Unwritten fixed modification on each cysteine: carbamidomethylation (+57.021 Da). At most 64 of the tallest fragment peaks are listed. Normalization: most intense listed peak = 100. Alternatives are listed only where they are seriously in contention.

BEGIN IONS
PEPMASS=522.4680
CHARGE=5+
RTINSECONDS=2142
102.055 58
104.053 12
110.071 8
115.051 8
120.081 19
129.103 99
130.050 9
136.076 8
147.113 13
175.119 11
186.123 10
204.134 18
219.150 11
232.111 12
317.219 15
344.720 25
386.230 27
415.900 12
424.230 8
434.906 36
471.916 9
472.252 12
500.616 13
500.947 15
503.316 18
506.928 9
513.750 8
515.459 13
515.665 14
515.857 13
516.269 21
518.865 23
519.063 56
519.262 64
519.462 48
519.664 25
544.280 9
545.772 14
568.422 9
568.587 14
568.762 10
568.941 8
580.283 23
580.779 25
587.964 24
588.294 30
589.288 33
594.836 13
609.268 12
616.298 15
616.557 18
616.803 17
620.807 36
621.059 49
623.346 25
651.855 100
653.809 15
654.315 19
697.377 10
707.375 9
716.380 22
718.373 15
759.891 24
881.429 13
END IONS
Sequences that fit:
1. KPFKNTMGGESEGGGGKEEGKSVIGK (confidence 90%)
Molecular formula: C110H182N32O39S | Calculated mass: 2607.2963 Da | Mass error: +2.8 ppm | Explained intensity: 70% | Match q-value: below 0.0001 | Neutral mass: 2607.304 Da
Peak assignments:
102.055 imm. E
104.053 imm. M
115.051 internal-GG
120.081 imm. F
129.103 y1-H2O
147.113 y1
186.123 y2-H2O
204.134 y2
317.219 y3
344.720 y7^2
415.900 y13^3
424.230 b7^2
434.906 y14^3
472.252 b9-H2O^2
503.316 y5
506.928 y16^3
518.865 precursor-H2O^5
519.063 precursor-NH3^5
519.262 precursor-NH3^5+i
519.462 precursor-NH3^5+2i
519.664 precursor-NH3^5+3i
545.772 b10^2
580.283 b11-H2O^2
580.779 b11-NH3^2
587.964 y19^3
588.294 y19^3+i
589.288 b11^2
594.836 y12^2
623.346 y13^2
651.855 y14^2
653.809 b12^2
654.315 b12^2+i
707.375 y15-H2O^2
716.380 y15^2
759.891 y16^2
881.429 y19^2

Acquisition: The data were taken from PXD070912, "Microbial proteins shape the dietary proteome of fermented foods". Sample details: material: tempeh; extract: SDS lysate, S-Trap tryptic peptides. The peptides come from proteins digested with trypsin. Recorded with HCD fragmentation (instrument: Orbitrap Exploris 480).